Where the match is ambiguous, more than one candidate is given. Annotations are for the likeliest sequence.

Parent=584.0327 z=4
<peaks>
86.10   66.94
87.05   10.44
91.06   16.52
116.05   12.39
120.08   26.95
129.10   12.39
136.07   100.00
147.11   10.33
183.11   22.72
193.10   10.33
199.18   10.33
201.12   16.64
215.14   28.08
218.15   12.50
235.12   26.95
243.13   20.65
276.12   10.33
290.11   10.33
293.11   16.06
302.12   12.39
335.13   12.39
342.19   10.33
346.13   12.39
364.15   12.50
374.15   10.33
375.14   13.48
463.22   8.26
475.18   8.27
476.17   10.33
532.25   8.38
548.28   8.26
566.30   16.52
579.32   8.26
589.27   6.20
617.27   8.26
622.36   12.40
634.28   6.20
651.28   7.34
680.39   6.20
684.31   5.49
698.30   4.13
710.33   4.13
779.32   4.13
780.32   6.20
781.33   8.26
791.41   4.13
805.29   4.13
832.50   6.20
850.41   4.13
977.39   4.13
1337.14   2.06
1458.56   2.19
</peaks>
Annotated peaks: 86.10 (imm. L/I), 87.05 (imm. N), 120.08 (imm. F), 129.10 (y1-H2O), 147.11 (y1), 201.12 (y2-NH3), 215.14 (a2), 218.15 (y2), 243.13 (b2), 335.13 (int. GNY), 346.13 (int. TDF-H2O), 364.15 (int. TDF), 374.15 (int. VNC(cam)), 579.32 (y5), 617.27 (b6-NH3), 634.28 (b6), 779.32 (b7-H2O), 780.32 (b7-NH3), 791.41 (y7-NH3), 850.41 (y14 2+)
Proposed peptide: IEGNYGYILEVNC(cam)QTDFVAK (confidence 90%)
Chemical formula: C104H157N25O34S; Monoisotopic mass: 2332.1045 Da; Precursor mass error: -1.2 ppm; Bond coverage: 5 of 19; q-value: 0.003; Observed mass: 2332.102 Da

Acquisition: The protease used was trypsin.